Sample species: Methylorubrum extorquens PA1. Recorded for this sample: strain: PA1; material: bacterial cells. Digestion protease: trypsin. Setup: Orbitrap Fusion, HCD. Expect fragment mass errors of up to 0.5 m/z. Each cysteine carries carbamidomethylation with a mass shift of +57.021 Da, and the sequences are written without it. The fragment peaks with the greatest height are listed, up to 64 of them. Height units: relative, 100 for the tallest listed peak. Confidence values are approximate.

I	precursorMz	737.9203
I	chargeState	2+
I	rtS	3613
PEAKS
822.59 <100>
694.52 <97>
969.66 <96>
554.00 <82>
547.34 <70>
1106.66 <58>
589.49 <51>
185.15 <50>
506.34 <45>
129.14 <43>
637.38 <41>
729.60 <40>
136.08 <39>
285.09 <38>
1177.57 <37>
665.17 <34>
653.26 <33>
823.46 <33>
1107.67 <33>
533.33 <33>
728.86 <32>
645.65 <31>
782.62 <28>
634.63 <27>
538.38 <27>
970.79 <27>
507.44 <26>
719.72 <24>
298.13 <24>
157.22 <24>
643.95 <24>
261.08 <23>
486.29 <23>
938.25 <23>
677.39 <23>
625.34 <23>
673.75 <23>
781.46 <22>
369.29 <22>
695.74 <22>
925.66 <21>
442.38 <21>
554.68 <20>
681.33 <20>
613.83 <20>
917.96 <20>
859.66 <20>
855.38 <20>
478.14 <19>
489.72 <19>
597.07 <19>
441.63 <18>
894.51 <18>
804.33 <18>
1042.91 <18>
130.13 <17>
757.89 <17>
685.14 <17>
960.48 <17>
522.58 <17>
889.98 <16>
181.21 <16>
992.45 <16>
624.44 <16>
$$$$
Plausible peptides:
* ALLAHFKFPFRQ - confident
Modified residues: none
Formula: C73H107N19O14
Theoretical neutral mass: 1473.8245 Da
Intensity explained: 54%
Cleavages seen: 8 of 11
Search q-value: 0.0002
Taxon: Methylorubrum extorquens
Measured neutral mass: 1473.826 Da
Identified fragments:
ion	m/z
y4	547.34
y5	694.52
y6	822.59
y7	969.66
y8	1106.66
y8^2	554.00
y9	1177.57
y9^2	589.49
b2	185.15
b3	298.13
b4	369.29
b5	506.34
b6	653.26
b7	781.46
b11^2	665.17
y1-H2O	129.14
y2-H2O	285.09
y5-NH3	677.39
a2	157.22
p-H2O^2	728.86
y6 iso1	823.46
y7 iso1	970.79
y8 iso1	1107.67